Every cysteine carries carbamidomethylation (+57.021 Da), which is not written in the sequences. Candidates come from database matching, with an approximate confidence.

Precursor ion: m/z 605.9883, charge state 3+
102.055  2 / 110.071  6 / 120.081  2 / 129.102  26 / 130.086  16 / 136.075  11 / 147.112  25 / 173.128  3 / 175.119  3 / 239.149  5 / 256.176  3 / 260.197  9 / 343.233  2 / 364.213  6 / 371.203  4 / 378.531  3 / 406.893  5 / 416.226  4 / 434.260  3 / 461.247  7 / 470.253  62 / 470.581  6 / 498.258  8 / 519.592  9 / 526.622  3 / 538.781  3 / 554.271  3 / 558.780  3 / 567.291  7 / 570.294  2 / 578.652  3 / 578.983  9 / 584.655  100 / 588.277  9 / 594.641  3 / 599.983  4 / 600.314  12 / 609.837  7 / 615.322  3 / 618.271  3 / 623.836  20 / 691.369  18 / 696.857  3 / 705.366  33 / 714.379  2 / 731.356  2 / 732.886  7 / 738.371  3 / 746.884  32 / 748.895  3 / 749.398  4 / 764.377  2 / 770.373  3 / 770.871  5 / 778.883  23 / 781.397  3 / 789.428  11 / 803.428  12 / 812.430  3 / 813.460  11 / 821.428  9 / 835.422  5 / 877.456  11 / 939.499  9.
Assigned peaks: 147.11 (y1+ +K), 260.20 (y2+ +I), 570.29 (y4+ +YM(+15.99)), 877.46 (y7+ +HGL), 256.18 (b2+ +VR), 371.20 (b3+ +D), 364.21 (b6++ +SLR), 939.50 (b8+ +PD), 470.25 (b8++), 538.78 (b9++ +H), 567.29 (b10++ +G), 623.84 (b11++ +L), 705.37 (b12++ +Y), 778.88 (b13++ +M(+15.99)), 835.42 (b14++ +I), 129.10 (y1-H2O+), 130.09 (y1-NH3+), 343.23 (y3-CH4SO+), 813.46 (y7-CH4SO+), 714.38 (y12-H2O++), 239.15 (b2-NH3+), 120.08 (b2-NH3++), 461.25 (b8-H2O++), 558.78 (b10-NH3++), 615.32 (b11-NH3++), 696.86 (b12-NH3++), 770.37 (b13-NH3++), 584.66 (precursor-CH4SO+++), 599.98 (precursor-H2O+++), 600.31 (precursor-NH3+++), 110.07 (immonium H), 136.08 (immonium Y), 770.87 (b13-NH3++ isotope)
Assignment: VRDSLRPDHGLYM(+15.99)IK [0.99]
Mods: oxidation on M13 | Molecular formula: C79H130N24O23S | Mass error: -1.7 ppm | Explained intensity: 69% | Cleavages seen: 10 of 14 | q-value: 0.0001 | From protein: Titin (TTN, Q8WZ42) | Position in protein: 15695-15709 | Organism: Homo sapiens | Observed mass: 1814.943 Da | Stretches of unproven order: V1-R2, S4-R6, P7-D8

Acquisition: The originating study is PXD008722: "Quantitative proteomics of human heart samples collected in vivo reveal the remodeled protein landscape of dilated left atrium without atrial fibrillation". Sample source (organism): Homo sapiens. Recorded for this sample: material: right atrium biopsy; clinical group: mitral valve regurgitation; fraction: 2. The sample was digested using trypsin. Peptides were fragmented with HCD and the spectra were recorded on Q Exactive.